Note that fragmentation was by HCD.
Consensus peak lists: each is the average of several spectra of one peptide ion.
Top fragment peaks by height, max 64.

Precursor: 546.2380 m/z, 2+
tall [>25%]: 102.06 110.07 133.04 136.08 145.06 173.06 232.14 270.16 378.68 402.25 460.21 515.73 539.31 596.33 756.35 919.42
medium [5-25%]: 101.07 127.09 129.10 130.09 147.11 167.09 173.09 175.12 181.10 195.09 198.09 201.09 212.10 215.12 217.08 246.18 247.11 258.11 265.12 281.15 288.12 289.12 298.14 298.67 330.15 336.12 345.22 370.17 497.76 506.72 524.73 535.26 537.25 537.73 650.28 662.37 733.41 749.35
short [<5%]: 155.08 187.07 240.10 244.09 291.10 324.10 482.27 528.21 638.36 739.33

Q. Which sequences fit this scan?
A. [+43.0058]-EYC[+57.0215]GHGIGR
Match confidence: 99%

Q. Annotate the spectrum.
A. {"102.06": "imm E", "110.07": "imm H", "133.04": "imm C(cam)", "136.08": "imm Y", "145.06": "a1", "167.09": "GH-CO internal", "173.06": "b1", "175.12": "y1", "195.09": "GH internal", "215.12": "y2-NH3", "232.14": "y2", "270.16": "y5(2+)", "298.67": "y6(2+)", "324.10": "YC[+57.0215] internal", "336.12": "b2", "345.22": "y3", "370.17": "y7-NH3(2+)", "378.68": "y7(2+)", "402.25": "y4", "460.21": "y8(2+)", "537.73": "prec-NH3(2+)", "539.31": "y5", "596.33": "y6", "739.33": "y7-NH3", "756.35": "y7", "919.42": "y8"}

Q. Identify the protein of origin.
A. Methionine aminopeptidase (map, P0AE18), residues 167 to 175.

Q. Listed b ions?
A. b1 and b2.

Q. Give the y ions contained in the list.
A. y1, y2, y3, y4, y5, y6, y7 and y8.

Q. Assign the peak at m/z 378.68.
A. The m/z 378.68 peak is y7(2+), meaning the last 7 residues (CGHGIGR), charge 2+.